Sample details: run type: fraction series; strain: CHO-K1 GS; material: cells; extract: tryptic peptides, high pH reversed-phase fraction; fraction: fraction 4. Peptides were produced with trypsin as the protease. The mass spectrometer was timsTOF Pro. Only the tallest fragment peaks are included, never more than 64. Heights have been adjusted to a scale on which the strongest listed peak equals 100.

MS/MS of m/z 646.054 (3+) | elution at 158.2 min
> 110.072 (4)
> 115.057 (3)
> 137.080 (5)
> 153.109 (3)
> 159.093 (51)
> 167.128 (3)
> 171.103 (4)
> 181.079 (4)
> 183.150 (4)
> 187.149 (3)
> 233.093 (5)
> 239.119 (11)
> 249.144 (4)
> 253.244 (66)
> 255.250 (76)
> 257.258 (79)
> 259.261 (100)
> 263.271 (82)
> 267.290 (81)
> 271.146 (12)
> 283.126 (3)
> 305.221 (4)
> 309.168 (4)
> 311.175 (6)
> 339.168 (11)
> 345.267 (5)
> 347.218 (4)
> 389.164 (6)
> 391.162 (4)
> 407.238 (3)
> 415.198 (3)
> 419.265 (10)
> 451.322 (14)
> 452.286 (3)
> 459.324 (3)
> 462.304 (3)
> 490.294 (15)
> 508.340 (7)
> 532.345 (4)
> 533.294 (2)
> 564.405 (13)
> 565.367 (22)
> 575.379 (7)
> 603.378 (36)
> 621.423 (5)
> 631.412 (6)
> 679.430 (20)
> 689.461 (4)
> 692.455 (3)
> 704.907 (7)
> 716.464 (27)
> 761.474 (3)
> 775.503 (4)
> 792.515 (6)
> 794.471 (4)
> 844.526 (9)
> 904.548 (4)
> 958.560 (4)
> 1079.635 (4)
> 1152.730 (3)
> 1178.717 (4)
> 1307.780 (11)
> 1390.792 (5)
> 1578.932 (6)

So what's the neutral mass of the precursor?
1935.140 Da [(m/z − 1.00728) × 3].

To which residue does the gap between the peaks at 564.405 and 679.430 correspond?
The gap amounts to 115.025; the matching residue is aspartate (D) at residue mass 115.027.

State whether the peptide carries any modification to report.
Yes, specifically a TMTpro tag on the N-terminus and a TMTpro tag on K11.

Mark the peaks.
451.32 y1 | 564.41 y2 | 679.43 y3 | 792.52 y4 | 490.29 b2 | 603.38 b3 | 716.46 b4 | 844.53 b5 | 958.56 b6 | 462.30 a2 | 575.38 a3 | 415.20 int(WLD) | 159.09 immonium W

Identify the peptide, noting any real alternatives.
(+304.21)-NALLQNWLDIK(+304.21) [secure, 99%]

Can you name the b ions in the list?
b2, b3, b4, b5 and b6.